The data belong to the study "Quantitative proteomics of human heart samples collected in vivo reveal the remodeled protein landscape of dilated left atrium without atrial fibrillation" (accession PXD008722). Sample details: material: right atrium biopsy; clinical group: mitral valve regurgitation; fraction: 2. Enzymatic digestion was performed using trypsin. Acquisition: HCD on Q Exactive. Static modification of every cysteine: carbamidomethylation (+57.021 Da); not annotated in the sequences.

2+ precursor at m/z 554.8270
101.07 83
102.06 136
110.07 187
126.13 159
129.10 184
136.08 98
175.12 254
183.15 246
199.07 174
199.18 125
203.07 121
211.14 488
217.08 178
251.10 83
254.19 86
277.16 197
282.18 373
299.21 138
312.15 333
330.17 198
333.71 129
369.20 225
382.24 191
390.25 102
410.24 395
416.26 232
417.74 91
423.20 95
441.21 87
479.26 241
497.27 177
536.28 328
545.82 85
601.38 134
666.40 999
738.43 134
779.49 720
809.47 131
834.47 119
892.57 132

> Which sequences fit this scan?
ESIIIHQLR (confidence 0.99)

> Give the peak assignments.
175.12 → y1 +R
416.26 → y3 +QL
277.16 → y4++ +H
666.40 → y5 +I
333.71 → y5++
779.49 → y6 +I
390.25 → y6++
892.57 → y7 +I
217.08 → b2 +ES
330.17 → b3 +I
199.07 → b2-H2O
312.15 → b3-H2O
102.06 → a1
545.82 → parent-H2O++
101.07 → Q immonium
110.07 → H immonium

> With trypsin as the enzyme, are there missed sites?
Zero.

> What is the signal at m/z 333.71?
Assignment for m/z 333.71: y5++, i.e. the last 5 residues (IHQLR), charge 2+.

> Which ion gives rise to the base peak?
At m/z 666.40 the ion is y5, which denotes the last 5 residues (IHQLR), charge 1+.